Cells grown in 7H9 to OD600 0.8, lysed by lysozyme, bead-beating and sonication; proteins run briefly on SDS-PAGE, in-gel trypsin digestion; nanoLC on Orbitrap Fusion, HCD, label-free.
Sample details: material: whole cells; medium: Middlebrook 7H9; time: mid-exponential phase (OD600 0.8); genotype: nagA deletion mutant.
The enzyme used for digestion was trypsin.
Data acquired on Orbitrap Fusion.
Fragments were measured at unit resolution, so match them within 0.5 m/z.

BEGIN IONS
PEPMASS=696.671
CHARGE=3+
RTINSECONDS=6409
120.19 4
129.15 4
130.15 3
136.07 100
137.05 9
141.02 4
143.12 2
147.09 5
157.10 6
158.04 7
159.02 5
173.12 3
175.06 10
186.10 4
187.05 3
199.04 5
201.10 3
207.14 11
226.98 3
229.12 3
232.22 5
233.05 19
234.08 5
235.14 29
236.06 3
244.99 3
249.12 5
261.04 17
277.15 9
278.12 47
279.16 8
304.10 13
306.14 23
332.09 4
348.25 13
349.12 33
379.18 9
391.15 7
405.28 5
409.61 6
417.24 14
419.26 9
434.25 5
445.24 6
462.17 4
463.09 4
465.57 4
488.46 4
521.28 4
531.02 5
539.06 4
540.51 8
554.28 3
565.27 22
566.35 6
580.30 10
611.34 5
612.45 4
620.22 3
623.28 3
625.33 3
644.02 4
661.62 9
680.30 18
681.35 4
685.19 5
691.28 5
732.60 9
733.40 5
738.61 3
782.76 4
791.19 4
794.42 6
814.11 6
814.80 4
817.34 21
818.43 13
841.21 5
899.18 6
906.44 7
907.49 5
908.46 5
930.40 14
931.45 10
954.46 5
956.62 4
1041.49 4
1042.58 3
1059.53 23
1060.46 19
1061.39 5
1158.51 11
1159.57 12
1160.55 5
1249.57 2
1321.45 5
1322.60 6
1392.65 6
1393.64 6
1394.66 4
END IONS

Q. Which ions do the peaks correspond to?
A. 120.19 (imm(F)), 136.07 (imm(Y)), 157.10 (y1-H2O), 158.04 (y1-NH3), 175.06 (y1), 261.04 (b2-NH3), 278.12 (b2), 332.09 (b3-NH3), 349.12 (b3), 379.18 (y3), 462.17 (b4), 565.27 (y4), 566.35 (y4 13C), 625.33 (b5), 661.62 (y10++), 680.30 (y5), 681.35 (y5 13C), 732.60 (y12++), 817.34 (y6), 818.43 (y6 13C), 930.40 (y7 or b8), 1041.49 (y8-H2O), 1042.58 (y8-H2O 13C), 1059.53 (y8), 1060.46 (y8 13C), 1158.51 (y9 or b10), 1392.65 (y11), 1393.64 (y11 13C)

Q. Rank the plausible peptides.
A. YNALYAAYVELHDWFGR - very high, 99%